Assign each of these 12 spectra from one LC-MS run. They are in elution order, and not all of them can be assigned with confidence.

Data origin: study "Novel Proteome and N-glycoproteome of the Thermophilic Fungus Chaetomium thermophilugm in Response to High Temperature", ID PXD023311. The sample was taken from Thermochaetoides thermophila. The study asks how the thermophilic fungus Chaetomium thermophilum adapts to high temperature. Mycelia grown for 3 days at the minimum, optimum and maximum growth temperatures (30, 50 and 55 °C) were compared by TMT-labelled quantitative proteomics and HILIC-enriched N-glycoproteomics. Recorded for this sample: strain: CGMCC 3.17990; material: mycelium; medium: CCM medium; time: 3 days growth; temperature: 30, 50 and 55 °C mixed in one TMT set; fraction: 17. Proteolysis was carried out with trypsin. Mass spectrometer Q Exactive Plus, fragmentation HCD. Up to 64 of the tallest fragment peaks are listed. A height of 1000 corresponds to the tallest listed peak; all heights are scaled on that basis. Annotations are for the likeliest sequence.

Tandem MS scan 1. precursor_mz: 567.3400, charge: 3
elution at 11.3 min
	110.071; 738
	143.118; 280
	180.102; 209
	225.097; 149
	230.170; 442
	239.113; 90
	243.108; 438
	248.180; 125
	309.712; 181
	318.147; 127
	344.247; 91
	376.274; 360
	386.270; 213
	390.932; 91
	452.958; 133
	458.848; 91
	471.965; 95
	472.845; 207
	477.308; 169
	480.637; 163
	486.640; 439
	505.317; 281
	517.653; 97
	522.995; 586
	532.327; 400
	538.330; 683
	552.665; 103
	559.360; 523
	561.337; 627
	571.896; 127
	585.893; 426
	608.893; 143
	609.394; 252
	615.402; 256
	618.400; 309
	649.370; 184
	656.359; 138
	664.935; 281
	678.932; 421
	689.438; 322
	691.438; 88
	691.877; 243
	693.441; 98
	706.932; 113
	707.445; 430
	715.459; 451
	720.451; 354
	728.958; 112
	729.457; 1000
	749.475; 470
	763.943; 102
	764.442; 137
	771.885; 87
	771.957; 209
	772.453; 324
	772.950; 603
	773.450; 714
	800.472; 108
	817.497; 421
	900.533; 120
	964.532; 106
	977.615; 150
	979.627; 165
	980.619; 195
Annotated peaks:
b6^2	729.457
imm(H)	110.071
prec-H2O^3	561.337
tag ion	230.170
y2	243.108
b4^2	585.893
b5^2	678.932
b6-H2O^2	720.451
b2^2	472.845
y2-H2O	225.097
Likeliest peptide: (tmt)-K(tmt)K(tmt)PEWTHS - very likely
Mods: a TMT 6/10/11-plex tag on the N-terminus, a TMT 6/10/11-plex tag on K1 and a TMT 6/10/11-plex tag on K2
Matched intensity: 27%
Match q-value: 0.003
Taxon: Chaetomium thermophilum
Residues the ladder does not order: K1-K2, P3-E4, H7-S8

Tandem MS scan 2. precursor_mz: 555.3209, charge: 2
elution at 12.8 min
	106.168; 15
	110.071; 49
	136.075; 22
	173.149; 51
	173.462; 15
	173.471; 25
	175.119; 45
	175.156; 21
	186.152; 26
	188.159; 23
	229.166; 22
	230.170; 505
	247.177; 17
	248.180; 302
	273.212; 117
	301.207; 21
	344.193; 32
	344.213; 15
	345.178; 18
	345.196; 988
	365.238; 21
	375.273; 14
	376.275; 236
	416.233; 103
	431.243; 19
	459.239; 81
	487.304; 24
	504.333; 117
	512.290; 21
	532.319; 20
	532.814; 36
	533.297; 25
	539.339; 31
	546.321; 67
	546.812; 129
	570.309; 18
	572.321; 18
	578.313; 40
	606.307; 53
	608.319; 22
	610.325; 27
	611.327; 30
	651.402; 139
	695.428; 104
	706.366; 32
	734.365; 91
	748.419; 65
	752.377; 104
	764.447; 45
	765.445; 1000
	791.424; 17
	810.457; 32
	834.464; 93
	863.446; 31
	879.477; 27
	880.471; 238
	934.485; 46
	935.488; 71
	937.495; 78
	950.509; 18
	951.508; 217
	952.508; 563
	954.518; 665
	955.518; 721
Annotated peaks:
y6	765.445
b1	345.196
tag ion	230.170
y1	376.275
prec-NH3^2	546.812
b2	416.233
b6	734.365
y6-NH3	748.419
a6	706.366
Likeliest peptide: (tmt)-DAGFGGK(tmt) - toss-up

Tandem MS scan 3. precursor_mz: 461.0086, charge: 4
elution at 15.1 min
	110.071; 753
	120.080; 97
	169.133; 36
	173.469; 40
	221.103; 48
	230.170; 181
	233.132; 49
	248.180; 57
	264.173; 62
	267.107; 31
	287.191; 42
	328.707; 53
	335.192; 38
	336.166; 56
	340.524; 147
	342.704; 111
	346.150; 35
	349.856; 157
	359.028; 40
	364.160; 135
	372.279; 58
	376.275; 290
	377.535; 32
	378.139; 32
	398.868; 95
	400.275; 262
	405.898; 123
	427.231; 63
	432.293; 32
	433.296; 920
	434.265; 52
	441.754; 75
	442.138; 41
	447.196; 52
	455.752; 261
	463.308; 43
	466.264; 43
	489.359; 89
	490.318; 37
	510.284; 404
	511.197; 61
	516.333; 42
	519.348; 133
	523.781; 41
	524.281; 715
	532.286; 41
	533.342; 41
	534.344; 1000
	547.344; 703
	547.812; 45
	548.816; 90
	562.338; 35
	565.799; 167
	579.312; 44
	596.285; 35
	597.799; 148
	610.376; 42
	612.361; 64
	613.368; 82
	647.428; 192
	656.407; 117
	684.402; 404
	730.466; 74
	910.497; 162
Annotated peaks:
y3	534.344
y2	433.296
imm(H)	110.071
b7^2	524.281
b3	547.344
b4	684.402
y1	376.275
b2	400.275
b6^2	455.752
y4	647.428
tag ion	230.170
b6	910.497
b7^3	349.856
b8^2	597.799
internal HPE	364.160
a3	519.348
a4	656.407
b4^2	342.704
imm(F)	120.080
b8^3	398.868
y5-CH4SO	730.466
internal PEHM(ox)	511.197
a2	372.279
y6-CH4SO^2	434.265
y8^2	579.312
y6^2	466.264
y3-H2O	516.333
b1	287.191
internal HPE-H2O	346.150
internal EH	267.107
Likeliest peptide: (tmt)-GLFHPEHM(ox)ITGK(tmt) - near certain
Mods: a TMT 6/10/11-plex tag on the N-terminus, oxidation on M8 and a TMT 6/10/11-plex tag on K12
Matched intensity: 76%
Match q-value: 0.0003
Taxon: Chaetomium thermophilum
Residues the ladder does not order: P5-E6

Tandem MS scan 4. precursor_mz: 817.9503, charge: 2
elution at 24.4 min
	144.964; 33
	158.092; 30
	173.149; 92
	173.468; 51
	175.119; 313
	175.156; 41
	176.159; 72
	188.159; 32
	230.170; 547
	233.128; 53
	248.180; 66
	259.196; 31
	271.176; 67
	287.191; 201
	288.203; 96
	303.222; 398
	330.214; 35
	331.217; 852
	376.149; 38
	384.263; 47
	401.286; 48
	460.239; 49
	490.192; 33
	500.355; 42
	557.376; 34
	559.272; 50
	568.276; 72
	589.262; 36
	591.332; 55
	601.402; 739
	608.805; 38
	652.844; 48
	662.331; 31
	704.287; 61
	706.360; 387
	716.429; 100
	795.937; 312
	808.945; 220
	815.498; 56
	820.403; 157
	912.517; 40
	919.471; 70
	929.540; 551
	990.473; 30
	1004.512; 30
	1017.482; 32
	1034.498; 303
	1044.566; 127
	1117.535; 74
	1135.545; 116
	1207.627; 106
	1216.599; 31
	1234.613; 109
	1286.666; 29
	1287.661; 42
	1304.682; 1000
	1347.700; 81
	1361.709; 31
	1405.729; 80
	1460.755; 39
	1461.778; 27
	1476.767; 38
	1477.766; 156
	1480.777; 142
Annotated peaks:
y11	1304.682
b1	331.217
y5	601.402
y8	929.540
tag ion	230.170
a1	303.222
b4	706.360
y1	175.119
b7	1034.498
prec-H2O^2	808.945
b5	820.403
y9	1044.566
b8	1135.545
b9	1234.613
y10	1207.627
y6	716.429
y2	288.203
b10	1347.700
b8-H2O	1117.535
b6	919.471
y2-NH3	271.176
internal PYDNVD	704.287
y7	815.498
b3	591.332
y3	401.286
y11^2	652.844
y3-NH3	384.263
y11-NH3	1287.661
y4	500.355
y8-NH3	912.517
internal PYD	376.149
internal PYDNV	589.262
internal PYDN	490.192
b9-H2O	1216.599
y1-NH3	158.092
y11-H2O	1286.666
Likeliest peptide: (tmt)-TPYDNVDTVLIR - near certain
Mods: a TMT 6/10/11-plex tag on the N-terminus
Matched intensity: 79%
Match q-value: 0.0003
Taxon: Chaetomium thermophilum
Residues the ladder does not order: none

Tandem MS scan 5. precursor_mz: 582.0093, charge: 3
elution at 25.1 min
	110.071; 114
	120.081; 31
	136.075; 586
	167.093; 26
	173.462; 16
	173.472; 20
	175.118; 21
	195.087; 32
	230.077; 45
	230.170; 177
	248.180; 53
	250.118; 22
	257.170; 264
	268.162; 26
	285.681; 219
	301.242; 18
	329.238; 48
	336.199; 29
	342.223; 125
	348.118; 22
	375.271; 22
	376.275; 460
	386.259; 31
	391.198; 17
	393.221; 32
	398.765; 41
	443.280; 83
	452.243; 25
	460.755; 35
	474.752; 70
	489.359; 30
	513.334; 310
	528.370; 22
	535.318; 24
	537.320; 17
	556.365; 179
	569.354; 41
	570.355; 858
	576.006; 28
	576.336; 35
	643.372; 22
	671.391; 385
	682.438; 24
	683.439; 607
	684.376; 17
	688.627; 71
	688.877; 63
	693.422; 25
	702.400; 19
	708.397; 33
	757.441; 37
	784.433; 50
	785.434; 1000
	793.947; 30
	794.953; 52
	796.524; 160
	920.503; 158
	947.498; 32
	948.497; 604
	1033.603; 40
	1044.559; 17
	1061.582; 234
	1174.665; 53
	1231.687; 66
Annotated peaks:
b6	785.434
y3	570.355
y4	683.439
b7	948.497
imm(Y)	136.075
y1	376.275
b5	671.391
y2	513.334
y2^2	257.170
b8	1061.582
y3^2	285.681
b4	556.365
tag ion	230.170
y5	796.524
a7	920.503
y4^2	342.223
imm(H)	110.071
b3	443.280
b10	1231.687
b9	1174.665
b1	329.238
internal DN	230.077
y5^2	398.765
a6	757.441
prec-NH3^3	576.336
y11^2	708.397
internal GH	195.087
b2	386.259
prec-H2O^3	576.006
internal GH-CO	167.093
a4	528.370
a1	301.242
internal NYL	391.198
b8-NH3	1044.559
y7^2	537.320
Likeliest peptide: (tmt)-VGGLDNYLLGHK(tmt) - near certain
Mods: a TMT 6/10/11-plex tag on the N-terminus and a TMT 6/10/11-plex tag on K12
Matched intensity: 88%
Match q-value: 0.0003
Taxon: Chaetomium thermophilum
Residues the ladder does not order: none

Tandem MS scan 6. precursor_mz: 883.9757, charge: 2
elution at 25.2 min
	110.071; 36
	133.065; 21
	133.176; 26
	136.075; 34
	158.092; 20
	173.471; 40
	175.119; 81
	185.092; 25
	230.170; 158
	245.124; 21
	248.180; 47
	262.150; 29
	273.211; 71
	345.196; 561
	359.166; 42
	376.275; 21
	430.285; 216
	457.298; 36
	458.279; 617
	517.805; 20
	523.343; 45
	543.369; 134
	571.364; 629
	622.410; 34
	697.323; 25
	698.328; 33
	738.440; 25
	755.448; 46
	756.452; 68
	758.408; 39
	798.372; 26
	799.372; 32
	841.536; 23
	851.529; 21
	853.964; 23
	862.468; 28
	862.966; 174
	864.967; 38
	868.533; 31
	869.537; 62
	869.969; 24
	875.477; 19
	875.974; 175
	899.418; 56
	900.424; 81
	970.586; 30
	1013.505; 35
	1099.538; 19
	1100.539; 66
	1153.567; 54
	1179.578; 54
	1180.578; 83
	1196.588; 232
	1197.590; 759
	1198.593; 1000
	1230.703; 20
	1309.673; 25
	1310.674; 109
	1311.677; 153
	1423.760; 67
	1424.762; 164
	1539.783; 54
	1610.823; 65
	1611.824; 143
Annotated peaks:
b3	571.364
b2	458.279
b1	345.196
y11	1196.588
a2	430.285
tag ion	230.170
a3	543.369
y1	175.119
y8	899.418
b5	755.448
y3-NH3	359.166
imm(Y)	136.075
b6	868.533
y2	262.150
y7	798.372
y6	697.323
y12	1309.673
internal PS	185.092
y2-NH3	245.124
y1-NH3	158.092
y10	1099.538
Likeliest peptide: (tmt)-DLLPSITTGTYNSR - near certain
Mods: a TMT 6/10/11-plex tag on the N-terminus
Matched intensity: 42%
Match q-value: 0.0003
Taxon: Chaetomium thermophilum
Residues the ladder does not order: G9-N12

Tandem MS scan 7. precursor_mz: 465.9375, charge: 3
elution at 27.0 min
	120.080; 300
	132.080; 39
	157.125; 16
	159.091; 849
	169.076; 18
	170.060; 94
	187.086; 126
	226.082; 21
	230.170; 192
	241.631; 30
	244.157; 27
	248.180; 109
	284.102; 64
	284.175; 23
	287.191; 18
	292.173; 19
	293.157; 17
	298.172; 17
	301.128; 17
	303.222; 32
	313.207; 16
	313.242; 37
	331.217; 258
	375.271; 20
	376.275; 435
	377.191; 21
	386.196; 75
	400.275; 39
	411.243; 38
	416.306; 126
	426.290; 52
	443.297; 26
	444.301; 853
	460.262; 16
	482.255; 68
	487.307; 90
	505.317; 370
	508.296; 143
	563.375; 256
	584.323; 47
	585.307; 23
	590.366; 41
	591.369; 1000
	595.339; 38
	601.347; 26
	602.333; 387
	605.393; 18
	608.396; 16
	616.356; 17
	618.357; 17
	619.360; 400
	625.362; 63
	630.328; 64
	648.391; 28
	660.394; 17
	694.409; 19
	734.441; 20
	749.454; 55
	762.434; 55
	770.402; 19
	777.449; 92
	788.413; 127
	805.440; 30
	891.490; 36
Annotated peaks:
b3	591.369
b2	444.301
imm(W)	159.091
y1	376.275
y3	619.360
y3-NH3	602.333
y2	505.317
imm(F)	120.080
b1	331.217
a3	563.375
tag ion	230.170
y4-NH3	788.413
a2	416.306
b4	777.449
y2-H2O	487.307
a4	749.454
b2-H2O	426.290
b5	891.490
a1	303.222
y4	805.440
y2-H2O^2	244.157
y3-H2O	601.347
internal WN	301.128
prec-NH3^3	460.262
Likeliest peptide: (tmt)-TLFWNEK(tmt) - near certain
Mods: a TMT 6/10/11-plex tag on the N-terminus and a TMT 6/10/11-plex tag on K7
Matched intensity: 79%
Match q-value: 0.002
Taxon: Chaetomium thermophilum
Residues the ladder does not order: none

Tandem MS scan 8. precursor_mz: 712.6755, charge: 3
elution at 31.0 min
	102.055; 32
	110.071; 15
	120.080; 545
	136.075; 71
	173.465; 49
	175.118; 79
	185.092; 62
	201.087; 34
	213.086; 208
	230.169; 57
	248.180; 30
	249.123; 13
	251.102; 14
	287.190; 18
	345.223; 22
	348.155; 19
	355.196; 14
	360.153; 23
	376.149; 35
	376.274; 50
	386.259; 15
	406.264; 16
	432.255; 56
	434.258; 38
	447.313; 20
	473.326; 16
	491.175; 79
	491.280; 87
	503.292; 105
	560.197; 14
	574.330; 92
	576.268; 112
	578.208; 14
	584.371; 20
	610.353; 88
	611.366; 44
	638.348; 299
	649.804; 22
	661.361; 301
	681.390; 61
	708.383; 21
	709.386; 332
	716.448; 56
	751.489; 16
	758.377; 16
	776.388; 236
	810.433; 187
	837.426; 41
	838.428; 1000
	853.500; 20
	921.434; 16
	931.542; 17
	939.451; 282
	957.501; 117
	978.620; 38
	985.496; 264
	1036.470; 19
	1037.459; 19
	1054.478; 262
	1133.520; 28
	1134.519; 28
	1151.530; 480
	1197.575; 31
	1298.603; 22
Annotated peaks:
b6	838.428
imm(F)	120.080
y11	1151.530
b5	709.386
y7	661.361
b4	638.348
y9	939.451
b7	985.496
y10	1054.478
y8	776.388
internal PD	213.086
a6	810.433
a7	957.501
y11^2	576.268
y5	503.292
y6	574.330
a4	610.353
b3	491.280
internal PDYD	491.175
y1	175.118
imm(Y)	136.075
internal PD-CO	185.092
a5	681.390
tag ion	230.169
y4	432.255
b2	434.258
internal PDY	376.149
internal AE	201.087
imm(E)	102.055
b9	1197.575
y11-H2O+i	1134.519
y11-H2O	1133.520
internal FPD	360.153
y12	1298.603
y12^2	649.804
y3	345.223
internal FAE	348.155
y10-H2O	1036.470
y10-NH3	1037.459
b1	287.190
y8-H2O	758.377
y9-H2O	921.434
a2	406.264
internal PDYDS	578.208
Likeliest peptide: (tmt)-GFGFAEFPDYDSAASAVR - near certain
Mods: a TMT 6/10/11-plex tag on the N-terminus
Matched intensity: 92%
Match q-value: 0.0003
Taxon: Chaetomium thermophilum
Residues the ladder does not order: A16-V17

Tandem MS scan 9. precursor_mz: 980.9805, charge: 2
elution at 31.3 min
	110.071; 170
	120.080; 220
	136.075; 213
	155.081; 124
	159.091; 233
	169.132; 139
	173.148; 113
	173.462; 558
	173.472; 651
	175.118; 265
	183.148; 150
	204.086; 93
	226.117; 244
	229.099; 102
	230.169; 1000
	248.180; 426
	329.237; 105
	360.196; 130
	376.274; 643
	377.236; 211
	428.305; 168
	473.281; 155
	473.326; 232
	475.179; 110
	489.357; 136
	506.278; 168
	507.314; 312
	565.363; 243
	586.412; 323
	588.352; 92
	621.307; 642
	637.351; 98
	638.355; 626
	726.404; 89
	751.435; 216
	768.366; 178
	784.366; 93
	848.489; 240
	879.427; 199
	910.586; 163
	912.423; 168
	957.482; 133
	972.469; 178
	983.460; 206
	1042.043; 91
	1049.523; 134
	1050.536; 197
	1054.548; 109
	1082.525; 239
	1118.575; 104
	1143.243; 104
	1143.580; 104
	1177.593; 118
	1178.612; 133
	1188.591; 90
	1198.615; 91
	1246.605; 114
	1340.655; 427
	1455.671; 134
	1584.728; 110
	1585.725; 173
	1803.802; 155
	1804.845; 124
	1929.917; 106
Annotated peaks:
tag ion	230.169
b3	621.307
y11	1340.655
y1	175.118
b7	1082.525
imm(F)	120.080
imm(Y)	136.075
b1	377.236
b6	983.460
y7	879.427
prec-NH3^2	972.469
y13+i	1585.725
b2	506.278
b5	912.423
y4	473.281
y12	1455.671
y9	1049.523
y3	360.196
y10	1177.593
y13	1584.728
b4	784.366
Likeliest peptide: (tmt)-FEDYQAVYNEIANR - near certain
Mods: a TMT 6/10/11-plex tag on the N-terminus
Matched intensity: 38%
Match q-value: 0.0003
Taxon: Chaetomium thermophilum
Residues the ladder does not order: Y8-E10, A12-N13

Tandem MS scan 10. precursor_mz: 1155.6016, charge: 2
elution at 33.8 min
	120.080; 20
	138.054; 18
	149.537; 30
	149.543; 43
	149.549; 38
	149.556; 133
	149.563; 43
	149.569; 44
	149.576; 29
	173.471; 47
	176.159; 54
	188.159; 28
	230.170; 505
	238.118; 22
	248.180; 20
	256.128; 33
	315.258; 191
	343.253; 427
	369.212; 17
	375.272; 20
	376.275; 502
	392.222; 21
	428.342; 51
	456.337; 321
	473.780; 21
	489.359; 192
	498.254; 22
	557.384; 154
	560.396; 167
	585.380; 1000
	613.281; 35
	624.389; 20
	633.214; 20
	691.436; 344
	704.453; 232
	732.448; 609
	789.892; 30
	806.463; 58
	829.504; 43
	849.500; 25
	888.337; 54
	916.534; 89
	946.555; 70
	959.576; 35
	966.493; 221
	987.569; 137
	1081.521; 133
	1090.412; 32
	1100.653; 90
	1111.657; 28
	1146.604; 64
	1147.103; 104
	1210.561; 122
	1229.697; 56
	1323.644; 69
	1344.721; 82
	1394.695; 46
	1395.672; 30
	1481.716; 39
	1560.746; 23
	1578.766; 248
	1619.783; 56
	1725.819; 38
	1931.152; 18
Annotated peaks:
b3	585.380
b4	732.448
tag ion	230.170
y1	376.275
b1	343.253
y4	691.436
b2	456.337
y12	1578.766
a4	704.453
y6	966.493
y2	489.359
a1	315.258
y3	560.396
a3	557.384
b7	987.569
y7	1081.521
y8	1210.561
prec-NH3^2	1147.103
b8	1100.653
b6	916.534
b10	1344.721
y9	1323.644
prec-H2O^2	1146.604
y5	806.463
b12	1619.783
b9	1229.697
a2	428.342
y10	1394.695
b5	829.504
y11	1481.716
a7	959.576
internal PSALED	613.281
internal PSA	256.128
y12^2	789.892
y12-H2O	1560.746
internal PSALE	498.254
internal PSA-H2O	238.118
imm(F)	120.080
internal PSAL	369.212
Likeliest peptide: (tmt)-LLEFPSALEDC(cam)DMAIK(tmt) - very likely
Mods: a TMT 6/10/11-plex tag on the N-terminus, carbamidomethylation on C11 and a TMT 6/10/11-plex tag on K16
Matched intensity: 88%
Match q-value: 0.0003
Taxon: Chaetomium thermophilum
Residues the ladder does not order: none

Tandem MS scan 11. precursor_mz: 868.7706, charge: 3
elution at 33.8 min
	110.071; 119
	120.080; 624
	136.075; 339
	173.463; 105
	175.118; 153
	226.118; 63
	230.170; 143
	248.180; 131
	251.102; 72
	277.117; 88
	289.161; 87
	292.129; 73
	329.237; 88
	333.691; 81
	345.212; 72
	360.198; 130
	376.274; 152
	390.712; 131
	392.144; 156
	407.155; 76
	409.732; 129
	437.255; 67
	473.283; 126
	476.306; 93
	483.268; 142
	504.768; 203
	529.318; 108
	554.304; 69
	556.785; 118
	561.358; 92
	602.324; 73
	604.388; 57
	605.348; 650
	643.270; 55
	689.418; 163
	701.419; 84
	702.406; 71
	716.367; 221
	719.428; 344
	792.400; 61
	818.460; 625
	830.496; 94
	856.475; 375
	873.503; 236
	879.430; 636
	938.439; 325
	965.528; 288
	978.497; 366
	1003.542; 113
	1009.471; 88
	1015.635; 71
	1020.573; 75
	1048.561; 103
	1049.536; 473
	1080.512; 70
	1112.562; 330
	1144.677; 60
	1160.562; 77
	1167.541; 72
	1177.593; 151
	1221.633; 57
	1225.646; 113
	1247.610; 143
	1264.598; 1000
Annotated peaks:
b5	818.460
imm(F)	120.080
b7	1112.562
y8	938.439
b6	965.528
b4	689.418
y1	175.118
tag ion	230.170
b8	1225.646
b7-CH4SO	1048.561
b3	561.358
y9	1009.471
y11	1167.541
y10	1080.512
Likeliest peptide: (tmt)-LAFQEFM(ox)IVP(ox)SAAPTFSEAMR - near certain
Mods: a TMT 6/10/11-plex tag on the N-terminus, oxidation on M7 and oxidation on P10
Matched intensity: 27%
Taxon: Chaetomium thermophilum
Residues the ladder does not order: L1-F3, V9-P10, P14-M20

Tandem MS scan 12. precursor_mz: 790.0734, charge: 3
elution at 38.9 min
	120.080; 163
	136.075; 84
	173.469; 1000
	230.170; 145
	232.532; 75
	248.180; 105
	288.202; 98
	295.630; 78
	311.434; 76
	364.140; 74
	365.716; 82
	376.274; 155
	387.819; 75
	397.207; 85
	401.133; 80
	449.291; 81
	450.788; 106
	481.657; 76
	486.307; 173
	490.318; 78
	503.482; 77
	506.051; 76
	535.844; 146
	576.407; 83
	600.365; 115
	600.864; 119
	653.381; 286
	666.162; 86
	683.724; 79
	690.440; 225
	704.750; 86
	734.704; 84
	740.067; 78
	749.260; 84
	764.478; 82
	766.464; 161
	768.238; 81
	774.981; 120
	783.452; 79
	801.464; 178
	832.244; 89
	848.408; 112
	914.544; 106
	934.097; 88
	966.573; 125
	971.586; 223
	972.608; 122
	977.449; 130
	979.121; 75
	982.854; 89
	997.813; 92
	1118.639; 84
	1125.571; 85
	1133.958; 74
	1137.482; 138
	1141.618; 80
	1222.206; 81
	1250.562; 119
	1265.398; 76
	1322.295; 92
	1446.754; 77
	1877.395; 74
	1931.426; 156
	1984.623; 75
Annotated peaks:
b6	801.464
imm(F)	120.080
tag ion	230.170
y9	1137.482
y8	977.449
y10	1250.562
y7	848.408
b7	914.544
y2	288.202
b9	1118.639
b6-H2O	783.452
Likeliest peptide: (tmt)-QASLTAIGFIC(cam)ETQDTDLR - very likely
Mods: a TMT 6/10/11-plex tag on the N-terminus and carbamidomethylation on C11
Matched intensity: 18%
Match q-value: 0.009
Taxon: Chaetomium thermophilum
Residues the ladder does not order: Q1-A6, G8-F9, T13-D17, L18-R19